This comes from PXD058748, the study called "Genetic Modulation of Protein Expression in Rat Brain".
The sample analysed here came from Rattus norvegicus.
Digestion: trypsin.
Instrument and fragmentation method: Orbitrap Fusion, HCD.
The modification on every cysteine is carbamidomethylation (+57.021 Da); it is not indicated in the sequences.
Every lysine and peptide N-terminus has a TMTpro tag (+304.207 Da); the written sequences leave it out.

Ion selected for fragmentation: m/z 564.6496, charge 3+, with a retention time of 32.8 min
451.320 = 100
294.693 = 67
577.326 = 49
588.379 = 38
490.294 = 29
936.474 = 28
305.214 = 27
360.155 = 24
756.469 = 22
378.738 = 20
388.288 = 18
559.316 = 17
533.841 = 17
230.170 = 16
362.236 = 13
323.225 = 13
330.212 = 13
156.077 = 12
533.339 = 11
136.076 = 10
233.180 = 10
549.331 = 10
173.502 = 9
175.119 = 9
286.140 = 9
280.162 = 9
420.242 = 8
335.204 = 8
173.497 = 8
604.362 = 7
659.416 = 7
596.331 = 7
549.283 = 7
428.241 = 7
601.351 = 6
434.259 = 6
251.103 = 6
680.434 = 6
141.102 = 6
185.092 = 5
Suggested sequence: GQSPFDPAHK, probability 99%
Modified residues: only the fixed ones; Chemical formula: C64[13C]14H120N16[15N]4O21; Mass error: -1.1 ppm; Cleavages seen: 7 of 9; Source protein: Semaphorin-4A (Sema4a, A6J676); Position in protein: 176-185
Interpreted peaks:
ion	m/z
y1	451.320
y2^2	294.693
b3	577.326
y2	588.379
b2	490.294
b6	936.474
whole tag	305.214
int. PFD	360.155
y4	756.469
y4^2	378.738
b3-18	559.316
b1	362.236
y3^2	330.212
a3	549.331
y3	659.416
int. SP	185.092